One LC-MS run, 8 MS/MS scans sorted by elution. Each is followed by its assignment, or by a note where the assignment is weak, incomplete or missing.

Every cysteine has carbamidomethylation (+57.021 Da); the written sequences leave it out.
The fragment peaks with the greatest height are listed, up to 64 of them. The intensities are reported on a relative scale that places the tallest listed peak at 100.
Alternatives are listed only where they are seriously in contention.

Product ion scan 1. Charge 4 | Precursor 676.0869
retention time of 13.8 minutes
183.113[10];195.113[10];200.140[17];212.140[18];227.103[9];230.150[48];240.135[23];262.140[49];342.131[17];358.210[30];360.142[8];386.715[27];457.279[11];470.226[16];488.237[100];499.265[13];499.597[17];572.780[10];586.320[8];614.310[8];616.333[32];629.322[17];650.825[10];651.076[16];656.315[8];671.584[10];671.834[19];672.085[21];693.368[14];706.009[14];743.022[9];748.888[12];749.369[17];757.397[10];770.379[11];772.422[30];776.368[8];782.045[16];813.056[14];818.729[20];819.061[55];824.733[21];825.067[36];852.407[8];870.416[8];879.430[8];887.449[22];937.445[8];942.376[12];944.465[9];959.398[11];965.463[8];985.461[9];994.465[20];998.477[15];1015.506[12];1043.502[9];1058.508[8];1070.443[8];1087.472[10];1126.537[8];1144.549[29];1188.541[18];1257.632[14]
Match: not identified

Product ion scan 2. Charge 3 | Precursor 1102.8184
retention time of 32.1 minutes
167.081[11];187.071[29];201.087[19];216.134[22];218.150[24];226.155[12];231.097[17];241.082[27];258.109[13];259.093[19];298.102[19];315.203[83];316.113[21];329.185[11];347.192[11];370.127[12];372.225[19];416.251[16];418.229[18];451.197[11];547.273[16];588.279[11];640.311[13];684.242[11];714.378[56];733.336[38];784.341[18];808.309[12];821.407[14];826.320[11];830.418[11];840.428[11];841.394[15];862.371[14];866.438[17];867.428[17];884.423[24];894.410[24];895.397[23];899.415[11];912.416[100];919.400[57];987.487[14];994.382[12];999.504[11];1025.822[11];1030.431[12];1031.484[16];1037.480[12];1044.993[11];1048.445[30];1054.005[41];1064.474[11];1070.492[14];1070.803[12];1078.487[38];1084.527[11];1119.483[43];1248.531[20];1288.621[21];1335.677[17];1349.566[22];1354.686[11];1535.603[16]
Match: KPGNNEGSGAPS(ph)PLSKSSPATTVT(ph)S(ph)PNSTPAK 20%; or KPGNNEGSGAPS(ph)PLS(ph)KSSPATTVTS(ph)PNSTPAK 15%; or KPGNNEGSGAPS(ph)PLSKSS(ph)PATTVT(ph)SPNSTPAK 10%; or KPGNNEGSGAPS(ph)PLSKSSPATT(ph)VT(ph)SPNSTPAK 10%
Too few site-determining ions to place the modification firmly.
Annotation, taking the likeliest candidate: 218.150 [y2]; 226.155 [b2]; 315.203 [y3]; 416.251 [y4]; 588.279 [b13-98^2+]; 640.311 [b6]; 714.378 [y7]; 884.423 [a10]; 894.410 [b10-18]; 895.397 [b10-17]; 912.416 [b10]; 1078.487 [b12-98]; 1288.621 [b14-98]

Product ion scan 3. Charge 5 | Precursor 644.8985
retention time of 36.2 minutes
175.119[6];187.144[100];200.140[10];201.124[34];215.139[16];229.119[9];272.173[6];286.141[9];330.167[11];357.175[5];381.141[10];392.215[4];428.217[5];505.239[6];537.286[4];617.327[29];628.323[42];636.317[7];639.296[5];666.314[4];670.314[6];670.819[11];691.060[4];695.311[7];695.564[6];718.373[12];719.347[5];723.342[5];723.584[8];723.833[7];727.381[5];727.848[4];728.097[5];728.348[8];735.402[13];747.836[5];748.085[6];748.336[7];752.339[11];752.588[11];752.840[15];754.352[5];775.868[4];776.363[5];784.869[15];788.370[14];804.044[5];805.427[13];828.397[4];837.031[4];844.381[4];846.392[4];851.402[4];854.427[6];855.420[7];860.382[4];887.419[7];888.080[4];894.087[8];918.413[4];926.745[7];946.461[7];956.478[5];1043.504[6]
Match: TIDLGAAAHY(ph)TGDKASPDQNASTHTPQSSAK 50%; or TIDLGAAAHYTGDKAS(ph)PDQNASTHTPQSSAK 20%; or TIDLGAAAHYT(ph)GDKASPDQNASTHTPQSSAK 15%
Too few site-determining ions to place the modification firmly.
Protein's organism: Mus musculus
Annotation, taking the likeliest candidate: 187.144 [a2]; 200.140 [y2-18]; 201.124 [y2-17]; 215.139 [b2]; 229.119 [internal ID]; 286.141 [internal DLG]; 330.167 [b3]; 357.175 [internal DLGA]; 392.215 [y4]; 428.217 [y8^2+]; 617.327 [y6]; 670.314 [y13-17^2+]; 718.373 [y7]; 747.836 [b14^2+]; 748.336 [b14^2+ iso1]; 775.868 [y15-18^2+]; 776.363 [y15-17^2+]; 784.869 [y15^2+]; 828.397 [y16^2+]; 855.420 [y8]; 860.382 [y24^3+]; 926.745 [y27^3+]; 956.478 [y9]; 1043.504 [y10]

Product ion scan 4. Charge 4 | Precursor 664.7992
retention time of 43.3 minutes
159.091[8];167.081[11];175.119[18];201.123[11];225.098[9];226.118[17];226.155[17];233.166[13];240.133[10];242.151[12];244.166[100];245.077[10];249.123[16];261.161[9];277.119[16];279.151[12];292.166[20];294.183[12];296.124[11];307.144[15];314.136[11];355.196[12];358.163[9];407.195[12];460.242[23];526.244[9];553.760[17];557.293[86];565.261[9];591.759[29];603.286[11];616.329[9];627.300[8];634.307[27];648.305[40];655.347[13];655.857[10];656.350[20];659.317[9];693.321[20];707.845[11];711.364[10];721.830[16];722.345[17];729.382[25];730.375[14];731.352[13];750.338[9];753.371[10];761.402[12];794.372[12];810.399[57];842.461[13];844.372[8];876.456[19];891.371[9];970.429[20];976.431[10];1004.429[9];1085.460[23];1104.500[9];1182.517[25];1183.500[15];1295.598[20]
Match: YKDSAQKDDMIFEDCGN(-nh3)VPSEPK 70%
Annotation: 226.155 [y2-18]; 233.166 [internal IF-28]; 244.166 [y2]; 245.077 [internal ED]; 249.123 [internal FE-28]; 261.161 [internal IF]; 277.119 [internal FE]; 279.151 [y5^2+]; 292.166 [b2]; 296.124 [internal PSE-18]; 314.136 [internal PSE]; 355.196 [y3-18]; 407.195 [b3]; 460.242 [y4]; 526.244 [b9^2+]; 557.293 [y5]; 565.261 [b5]; 591.759 [b10^2+]; 648.305 [b11^2+]; 693.321 [b6]; 721.830 [b12^2+]; 753.371 [y7]; 810.399 [y8]; 970.429 [y9]; 1085.460 [y10]; 1182.517 [b10]; 1295.598 [b11]

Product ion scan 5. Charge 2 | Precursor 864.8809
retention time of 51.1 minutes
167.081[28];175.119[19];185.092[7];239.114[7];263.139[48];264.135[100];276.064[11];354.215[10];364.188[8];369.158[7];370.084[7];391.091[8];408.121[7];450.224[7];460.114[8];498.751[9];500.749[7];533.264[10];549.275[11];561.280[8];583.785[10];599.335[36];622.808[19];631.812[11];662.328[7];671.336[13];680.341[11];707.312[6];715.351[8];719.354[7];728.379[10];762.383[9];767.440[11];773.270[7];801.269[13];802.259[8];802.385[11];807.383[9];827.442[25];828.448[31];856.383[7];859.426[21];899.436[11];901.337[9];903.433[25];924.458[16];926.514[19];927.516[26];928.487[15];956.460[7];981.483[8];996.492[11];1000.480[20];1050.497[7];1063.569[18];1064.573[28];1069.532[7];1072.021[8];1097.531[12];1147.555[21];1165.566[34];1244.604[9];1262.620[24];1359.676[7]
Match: MAS(ph)PPPSGPPSAAHTPF 90%
Modified residues: phosphorylation on S3; Elemental formula: C74H110N19O25PS; Error: +5.4 ppm; Protein's organism: Mus musculus; Order not shown by the fragments: M1-S3, P6-S7, P9-H14, P16-F17
Annotation: 263.139 [y2]; 364.188 [y3]; 369.158 [b4-98]; 370.084 [b3]; 561.280 [internal PPSAAH]; 622.808 [y13-18^2+]; 631.812 [y13^2+]; 671.336 [y14-18^2+]; 680.341 [y14^2+]; 924.458 [y9]; 981.483 [y10]; 1050.497 [y11-18]; 1147.555 [y12-18]; 1165.566 [y12]; 1244.604 [y13-18]; 1262.620 [y13]; 1359.676 [y14]

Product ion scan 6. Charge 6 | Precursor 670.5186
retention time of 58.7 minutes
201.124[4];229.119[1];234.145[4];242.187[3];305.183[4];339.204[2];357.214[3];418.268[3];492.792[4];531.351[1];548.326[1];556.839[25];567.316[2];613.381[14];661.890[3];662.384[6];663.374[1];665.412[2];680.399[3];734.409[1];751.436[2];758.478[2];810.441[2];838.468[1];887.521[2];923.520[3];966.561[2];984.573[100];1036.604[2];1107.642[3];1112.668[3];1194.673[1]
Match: DLKPENILLDDHGHIRIS(ph)DLGLAVHVPEGQT(ph)IKGR selected as M+2 60%
Annotation: 201.124 [a2]; 229.119 [b2]; 339.204 [b3-18]; 357.214 [b3]; 567.316 [b10-18^2+]; 810.441 [b7]; 923.520 [b8]; 1036.604 [b9]

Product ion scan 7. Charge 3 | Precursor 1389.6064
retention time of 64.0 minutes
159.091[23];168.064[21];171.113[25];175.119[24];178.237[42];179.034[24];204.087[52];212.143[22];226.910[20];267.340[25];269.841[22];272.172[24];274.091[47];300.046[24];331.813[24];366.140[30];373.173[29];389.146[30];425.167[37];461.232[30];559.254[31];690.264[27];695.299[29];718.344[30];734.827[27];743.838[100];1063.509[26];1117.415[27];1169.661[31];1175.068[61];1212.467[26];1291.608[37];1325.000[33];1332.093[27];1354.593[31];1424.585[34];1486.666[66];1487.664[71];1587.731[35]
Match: AVSDWIDEQEKGNSELSEAENMDTPPDDESKEGAGEQK selected as M+2 50%; or AVSDWIDEQEKGNSELSEAEN(deam)MDTPPDDESKEGAGEQK selected as M+1 5%
Deamidation and a 13C precursor both add about 1 Da.
Annotation, taking the likeliest candidate: 159.091 [imm. W]; 171.113 [b2]; 373.173 [b4]; 389.146 [internal SDW]; 425.167 [internal PPDD]; 461.232 [y4]; 559.254 [b5]; 695.299 [y13^2+]; 718.344 [y7]; 734.827 [y14-18^2+]; 743.838 [y14^2+]; 1486.666 [y14]; 1487.664 [y28-18^2+]; 1587.731 [y15]

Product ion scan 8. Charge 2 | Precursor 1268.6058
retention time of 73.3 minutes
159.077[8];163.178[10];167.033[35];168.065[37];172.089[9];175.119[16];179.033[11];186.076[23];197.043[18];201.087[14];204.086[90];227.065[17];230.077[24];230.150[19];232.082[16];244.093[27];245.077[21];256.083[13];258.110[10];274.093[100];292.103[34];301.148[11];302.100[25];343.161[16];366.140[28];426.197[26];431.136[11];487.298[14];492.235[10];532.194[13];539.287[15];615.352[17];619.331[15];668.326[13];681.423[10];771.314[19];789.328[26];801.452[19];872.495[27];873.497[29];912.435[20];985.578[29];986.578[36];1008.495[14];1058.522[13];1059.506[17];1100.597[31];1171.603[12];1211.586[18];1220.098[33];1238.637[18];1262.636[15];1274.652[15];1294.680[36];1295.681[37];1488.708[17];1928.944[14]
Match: KNQALNT(ph)DNYGHDLASVQALQR 85%
Modified residues: phosphorylation on T7; Elemental formula: C103H167N34O39P; Error: +4.1 ppm; Protein's organism: Mus musculus; Order not shown by the fragments: K1-Y10, S16-V17, A19-Q21
Annotation: 175.119 [y1]; 487.298 [y4]; 615.352 [y5]; 619.331 [y11^2+]; 801.452 [y7]; 872.495 [y8]; 873.497 [y8 iso1]; 912.435 [b17-98^2+]; 985.578 [y9]; 986.578 [y9 iso1]; 1100.597 [y10]; 1294.680 [y12]; 1295.681 [y12 iso1]

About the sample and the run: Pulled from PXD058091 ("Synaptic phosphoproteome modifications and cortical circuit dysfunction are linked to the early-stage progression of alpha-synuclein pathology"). The biological source of the sample is Mus musculus. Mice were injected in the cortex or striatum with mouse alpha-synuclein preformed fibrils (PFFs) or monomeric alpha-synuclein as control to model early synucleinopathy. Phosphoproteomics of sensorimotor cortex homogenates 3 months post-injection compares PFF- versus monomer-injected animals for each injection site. Sample conditions: strain: C57; material: sensorimotor cortex homogenate; treatment: alpha-synuclein preformed fibrils; time: 3 months post-injection; extract: phosphopeptide enrichment (PolyMAC). Proteolysis was carried out with trypsin. Instrument: Orbitrap Fusion Lumos; fragmentation: HCD.